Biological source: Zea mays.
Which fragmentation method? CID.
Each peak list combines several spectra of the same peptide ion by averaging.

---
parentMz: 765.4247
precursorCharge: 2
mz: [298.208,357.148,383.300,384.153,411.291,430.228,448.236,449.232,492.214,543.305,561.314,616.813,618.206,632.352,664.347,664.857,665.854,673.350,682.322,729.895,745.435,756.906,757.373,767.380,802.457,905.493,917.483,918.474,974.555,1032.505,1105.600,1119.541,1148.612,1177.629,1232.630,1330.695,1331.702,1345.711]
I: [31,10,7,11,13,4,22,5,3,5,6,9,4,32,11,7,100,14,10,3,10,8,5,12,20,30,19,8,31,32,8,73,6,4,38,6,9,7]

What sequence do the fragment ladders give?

Given a precursor m/z of 765.4247 and a charge of 2+, the neutral mass equals 1528.835 Da.

y ladder, read from the C-terminal end, beginning with water plus a proton (19.018):
y(n) 448.236: +429.218 = a gap, left open
y(n) 561.314: +113.078 = L/I
y(n) 632.352: +71.038 = A
y(n) 745.435: +113.083 = L/I
y(n) 802.457: +57.022 = G
y(n) 917.483: +115.026 = D
y(n) 1032.505: +115.022 = D
y(n) 1119.541: +87.036 = S
y(n) 1232.630: +113.089 = L/I
y(n) 1345.711: +113.081 = L/I
Interval from the last y ion to the full peptide (MH+): 184.13 = a gap that fits A + L/I (order open)

b series, N-terminal residue first, counted from a proton (1.007):
b(n) 298.208: +297.201 = a gap, left open
b(n) 411.291: +113.083 = L/I

Reading, N- to C-terminus: [gap 184.13]LLSDDGLAL[gap 429.218] (unresolved stretches are given as masses). L = Leu or Ile.

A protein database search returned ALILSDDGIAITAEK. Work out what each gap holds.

AL weighs 184.121, for the gap of 184.13.
TAEK weighs 429.222, for the gap of 429.218.
The peptide's calculated mass is 1528.835 Da.

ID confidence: 99%
Ions assigned: 448.236 = y4, 561.314 = y5, 632.352 = y6, 745.435 = y7, 802.457 = y8, 917.483 = y9, 1032.505 = y10, 1119.541 = y11, 1232.630 = y12, 616.813 = y12^2+, 1345.711 = y13, 673.350 = y13^2+, 729.895 = y14^2+, 298.208 = b3, 411.291 = b4, 430.228 = y4-18, 543.305 = y5-18, 664.347 = y13-18^2+, 767.380 = b8-18, 383.300 = a4, 756.906 = parent-17^2+, 449.232 = y4 13C, 664.857 = y13-18^2+ 13C, 918.474 = y9 13C